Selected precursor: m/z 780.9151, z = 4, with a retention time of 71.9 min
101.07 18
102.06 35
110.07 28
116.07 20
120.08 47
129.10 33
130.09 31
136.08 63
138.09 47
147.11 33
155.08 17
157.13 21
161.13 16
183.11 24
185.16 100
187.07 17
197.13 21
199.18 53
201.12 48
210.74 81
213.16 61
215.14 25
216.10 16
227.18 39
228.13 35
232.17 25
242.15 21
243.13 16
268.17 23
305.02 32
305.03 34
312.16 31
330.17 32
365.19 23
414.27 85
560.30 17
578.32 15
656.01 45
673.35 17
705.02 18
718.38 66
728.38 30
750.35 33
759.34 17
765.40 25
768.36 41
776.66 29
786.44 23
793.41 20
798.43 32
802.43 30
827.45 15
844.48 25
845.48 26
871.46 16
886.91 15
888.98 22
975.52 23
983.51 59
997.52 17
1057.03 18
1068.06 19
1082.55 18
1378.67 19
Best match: LSEIEGVVINTPQM(ox)NSAPHIINFSVPGIK [fairly high]
Molecular formula: C139H226N36O43S
Calculated monoisotopic mass: 3119.6325 Da
Explained intensity: 36%
Cleavages seen: 7 of 28
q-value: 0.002
Peak assignments: 414.27: y4, 983.51: y18 2+, 201.12: b2, 120.08: imm F, 656.01: y18 3+, 102.06: imm E, 129.10: y1-H2O, 147.11: y1, 798.43: y22 3+, 330.17: b3, 130.09: y1-NH3, 312.16: b3-H2O, 728.38: b7, 776.66: p-NH3 4+, 110.07: imm H, 765.40: y21 3+, 183.11: b2-H2O, 268.17: PGI internal, 1082.55: y20-NH3 2+, 101.07: imm Q, 827.45: b8

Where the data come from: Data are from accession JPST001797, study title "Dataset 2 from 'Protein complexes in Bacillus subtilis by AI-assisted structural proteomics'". Taxonomy: Bacillus subtilis subsp. subtilis str. 168. Sample conditions: strain: 168; material: cell debris (insoluble fraction); treatment: in-cell crosslinking with DSSO; fraction: SCX 3, SEC 6. Proteins were subjected to digestion with trypsin. Note that the instrument was Q Exactive HF.